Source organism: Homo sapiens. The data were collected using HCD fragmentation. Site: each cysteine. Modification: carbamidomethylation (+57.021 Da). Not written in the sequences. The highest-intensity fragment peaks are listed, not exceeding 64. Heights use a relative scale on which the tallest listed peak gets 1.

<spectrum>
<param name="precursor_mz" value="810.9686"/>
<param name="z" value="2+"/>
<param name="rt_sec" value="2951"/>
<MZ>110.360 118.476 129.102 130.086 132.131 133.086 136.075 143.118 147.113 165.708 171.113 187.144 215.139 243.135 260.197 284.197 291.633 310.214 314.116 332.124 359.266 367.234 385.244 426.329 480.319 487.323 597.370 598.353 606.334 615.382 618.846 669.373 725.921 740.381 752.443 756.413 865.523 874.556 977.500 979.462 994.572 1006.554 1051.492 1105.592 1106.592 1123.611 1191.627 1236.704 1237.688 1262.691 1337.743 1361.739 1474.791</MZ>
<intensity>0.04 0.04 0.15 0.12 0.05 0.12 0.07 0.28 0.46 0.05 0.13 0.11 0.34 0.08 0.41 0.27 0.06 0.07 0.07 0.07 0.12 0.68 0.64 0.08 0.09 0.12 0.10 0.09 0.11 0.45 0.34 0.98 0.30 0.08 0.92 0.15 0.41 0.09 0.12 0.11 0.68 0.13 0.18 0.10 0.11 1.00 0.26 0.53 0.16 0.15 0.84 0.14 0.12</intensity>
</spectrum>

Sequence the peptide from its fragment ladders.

At charge 2+, a precursor m/z of 810.9686 gives a neutral mass of 1619.923 Da.

y series from the C-terminal end, starting value H2O + H+ (19.018):
y1 147.113: +128.095 = K
y2 260.197: +113.084 = L/I
y3 359.266: +99.069 = V
y4 487.323: +128.057 = Q
y5 615.382: +128.059 = Q
y6 752.443: +137.061 = H
y7 865.523: +113.080 = L/I
y8 994.572: +129.049 = E
y9 1123.611: +129.039 = E
y10 1236.704: +113.093 = L/I
y11 1337.743: +101.039 = T
From the final y ion to the whole peptide (MH+): 283.19 = a gap of unknown composition

The b series goes from the N-terminus, and its starting value is a proton (1.007):
b2 171.113: +170.106 = a gap that could be A + V, or G + L/I
b3 284.197: +113.084 = L/I
b4 385.244: +101.047 = T
b(n) 756.413: +371.169 = a gap of unknown composition
b(n) 1006.554: +250.141 = a gap that could be H + L/I
b(n) 1361.739: +355.185 = a gap of unknown composition
Interval from the last b ion to the full peptide (MH+ less H2O): 241.18 = a gap that could be K + L/I

Sequence with mass gaps: <170.106>LTLEELHQQVLK. L stands for leucine or isoleucine, which have the same mass.

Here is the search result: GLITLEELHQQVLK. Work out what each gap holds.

170.106: GL, 170.106 by calculation
The whole peptide comes to 1619.925 Da, against 1619.923 measured.

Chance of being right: 99%
Ions assigned: y1-H2O = 129.102 | y1-NH3 = 130.086 | a2 = 143.118 | y1 = 147.113 | b2 = 171.113 | internal IT-CO = 187.144 | internal IT = 215.139 | internal LE = 243.135 | y2 = 260.197 | b3 = 284.197 | y3 = 359.266 | b4-H2O = 367.234 | b4 = 385.244 | b5-H2O = 480.319 | y4 = 487.323 | y5-NH3 = 598.353 | y5 = 615.382 | y10^2 = 618.846 | y11^2 = 669.373 | y12^2 = 725.921 | y6 = 752.443 | b7 = 756.413 | y7 = 865.523 | y8 = 994.572 | b9 = 1006.554 | y9-H2O = 1105.592 | y9-NH3 = 1106.592 | y9 = 1123.611 | y10 = 1236.704 | y11 = 1337.743 | b12 = 1361.739